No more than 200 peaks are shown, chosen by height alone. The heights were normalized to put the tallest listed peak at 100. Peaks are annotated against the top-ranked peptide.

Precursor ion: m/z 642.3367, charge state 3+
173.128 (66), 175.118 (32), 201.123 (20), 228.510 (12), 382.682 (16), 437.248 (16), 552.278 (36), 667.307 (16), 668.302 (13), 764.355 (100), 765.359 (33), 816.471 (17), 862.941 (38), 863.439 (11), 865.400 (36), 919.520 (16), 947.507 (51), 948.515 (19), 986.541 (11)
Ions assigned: 173.128 a(2), 175.118 y(1), 201.123 b(2), 382.682 y(6)++, 437.248 y(3), 552.278 y(4), 667.307 y(5), 764.355 y(6), 765.359 y(6) M+1, 816.471 b(8), 862.941 y(15)++, 863.439 y(15)++ M+1, 865.400 y(7), 919.520 a(9), 947.507 b(9), 948.515 b(9) M+1
Ranking: {"SLIARFGAMLTPDDYVR": "almost certain, 99%"}
Modifications: none; Calculated mass: 1923.9877 Da; Explained intensity: 94%; Cleavages seen: 9 of 16

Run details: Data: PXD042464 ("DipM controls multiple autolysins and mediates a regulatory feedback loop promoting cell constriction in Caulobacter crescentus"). The sample was obtained from Caulobacter vibrioides. Sample conditions: strain: NA1000 derivative; material: cells; extract: anti-FLAG co-immunoprecipitation after formaldehyde crosslinking. Proteins were subjected to digestion with trypsin. Spectra were acquired by HCD fragmentation; the instrument was Q Exactive Plus.